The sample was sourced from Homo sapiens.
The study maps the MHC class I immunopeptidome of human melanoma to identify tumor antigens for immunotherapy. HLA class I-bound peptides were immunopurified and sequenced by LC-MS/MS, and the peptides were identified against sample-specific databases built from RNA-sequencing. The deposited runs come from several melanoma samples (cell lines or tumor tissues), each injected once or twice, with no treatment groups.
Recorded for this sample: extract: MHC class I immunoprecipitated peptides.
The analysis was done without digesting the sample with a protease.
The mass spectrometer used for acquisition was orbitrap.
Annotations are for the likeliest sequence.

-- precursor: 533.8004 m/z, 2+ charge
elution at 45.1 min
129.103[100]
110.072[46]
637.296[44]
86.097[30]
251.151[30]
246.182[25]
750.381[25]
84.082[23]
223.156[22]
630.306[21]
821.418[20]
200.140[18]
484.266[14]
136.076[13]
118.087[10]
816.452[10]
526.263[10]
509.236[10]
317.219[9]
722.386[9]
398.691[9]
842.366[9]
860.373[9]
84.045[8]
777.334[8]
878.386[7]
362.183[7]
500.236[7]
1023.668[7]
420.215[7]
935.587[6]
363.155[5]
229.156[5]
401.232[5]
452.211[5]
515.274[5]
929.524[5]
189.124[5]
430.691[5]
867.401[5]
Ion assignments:
* 84.045 = Imm-E-H2O
* 84.082 = Imm-K-NH3
* 86.097 = Imm-L/I
* 110.072 = Imm-H
* 118.087 = y1
* 200.140 = AK internal
* 223.156 = a2
* 229.156 = y2-NH3
* 246.182 = y2
* 251.151 = b2
* 317.219 = y3
* 362.183 = b3-H2O
* 500.236 = LEEQ internal
* 509.236 = b4
* 637.296 = b5
* 722.386 = a6
* 750.381 = b6
* 816.452 = y7
* 821.418 = b7
Possible peptides:
  HLEEQIAKV, confident
Chemical formula: C47H79N13O15 | Error: +4.1 ppm | Bond coverage: 6 of 8 | Protein match: Kinetochore protein NDC80 homolog (NDC80, O14777) | Location: 599-607 | Precursor neutral mass: 1065.586 Da | Order taken from the database: H1-L2